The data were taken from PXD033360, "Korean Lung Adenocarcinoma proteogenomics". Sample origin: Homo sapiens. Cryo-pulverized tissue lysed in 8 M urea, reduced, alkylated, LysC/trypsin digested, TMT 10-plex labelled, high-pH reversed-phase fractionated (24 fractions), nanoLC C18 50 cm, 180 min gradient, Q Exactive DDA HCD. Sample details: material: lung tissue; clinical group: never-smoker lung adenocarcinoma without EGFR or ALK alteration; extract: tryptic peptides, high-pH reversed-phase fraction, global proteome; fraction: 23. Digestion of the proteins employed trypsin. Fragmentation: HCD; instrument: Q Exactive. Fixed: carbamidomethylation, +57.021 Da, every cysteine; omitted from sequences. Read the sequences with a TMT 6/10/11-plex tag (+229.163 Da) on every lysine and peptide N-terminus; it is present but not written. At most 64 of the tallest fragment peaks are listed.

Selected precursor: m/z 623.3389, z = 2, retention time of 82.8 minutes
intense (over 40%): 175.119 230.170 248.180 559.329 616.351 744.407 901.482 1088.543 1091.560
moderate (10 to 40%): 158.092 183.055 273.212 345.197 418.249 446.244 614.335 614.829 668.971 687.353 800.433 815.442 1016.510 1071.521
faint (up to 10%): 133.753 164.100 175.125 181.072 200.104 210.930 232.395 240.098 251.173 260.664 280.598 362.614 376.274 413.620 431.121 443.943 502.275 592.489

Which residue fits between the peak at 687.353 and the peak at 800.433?
Between the peaks lies a gap of 113.080, matching leucine or isoleucine (L/I), for which the residue mass is 113.084.

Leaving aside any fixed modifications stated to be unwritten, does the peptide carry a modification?
Modifications to report: none.

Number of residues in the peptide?
9 residues.

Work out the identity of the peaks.
158.092 y1-NH3 | 175.119 y1 | 200.104 int(QA) | 230.170 cleaved tag | 345.197 b1 | 418.249 a2 | 446.244 b2 | 502.275 y4 | 559.329 b3 | 614.335 parent-H2O^2 | 614.829 parent-NH3^2 | 616.351 b4 | 687.353 y6 | 744.407 b5 | 800.433 y7 | 815.442 b6 | 901.482 y8

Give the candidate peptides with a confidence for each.
DTLGQAQQR (prob. 0.99)

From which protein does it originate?
Calcium-binding and coiled-coil domain-containing protein 1 (CALCOCO1, Q9P1Z2), residues 326 to 334.